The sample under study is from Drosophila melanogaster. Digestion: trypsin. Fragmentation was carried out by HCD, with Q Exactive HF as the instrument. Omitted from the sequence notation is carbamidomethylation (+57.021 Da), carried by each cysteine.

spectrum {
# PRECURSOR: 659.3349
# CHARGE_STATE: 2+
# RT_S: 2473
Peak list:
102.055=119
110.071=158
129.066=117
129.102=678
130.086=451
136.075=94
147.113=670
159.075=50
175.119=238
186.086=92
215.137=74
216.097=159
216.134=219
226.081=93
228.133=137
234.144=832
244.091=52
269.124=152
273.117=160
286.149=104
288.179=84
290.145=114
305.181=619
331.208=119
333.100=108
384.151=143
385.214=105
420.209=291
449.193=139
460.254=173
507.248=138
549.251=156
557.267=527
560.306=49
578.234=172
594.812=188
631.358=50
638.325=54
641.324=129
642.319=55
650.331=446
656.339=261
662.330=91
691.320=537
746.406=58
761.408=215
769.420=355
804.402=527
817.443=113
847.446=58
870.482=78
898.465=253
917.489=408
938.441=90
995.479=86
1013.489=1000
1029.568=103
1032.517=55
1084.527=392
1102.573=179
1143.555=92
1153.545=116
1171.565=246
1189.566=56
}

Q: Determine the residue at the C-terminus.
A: Residue: lysine (K).

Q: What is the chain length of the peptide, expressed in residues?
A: The peptide has 12 residues.

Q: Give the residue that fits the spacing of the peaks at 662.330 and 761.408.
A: A gap of 99.078 fits valine (V), residue mass 99.068.

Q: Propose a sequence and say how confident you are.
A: ERVGDVLEDASK, probability 99%

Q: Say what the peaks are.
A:
102.055	a1
129.102	y1-H2O
130.086	y1-NH3
147.113	y1
159.075	int. AS
216.134	y2-H2O
234.144	y2
269.124	b2-NH3
286.149	b2
305.181	y3
385.214	b3
420.209	y4
507.248	b9++
549.251	y5
557.267	b5
594.812	y11++
638.325	b6-H2O
650.331	p-H2O++
656.339	b6
662.330	y6
761.408	y7
769.420	b7
898.465	b8
995.479	b9-H2O
1013.489	b9
1032.517	y10
1084.527	b10
1143.555	a11
1153.545	b11-H2O
1171.565	b11

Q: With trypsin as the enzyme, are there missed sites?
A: After R2; 1 in total.

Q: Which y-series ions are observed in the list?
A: y1, y2, y3, y4, y5, y6, y7, y10 and y11.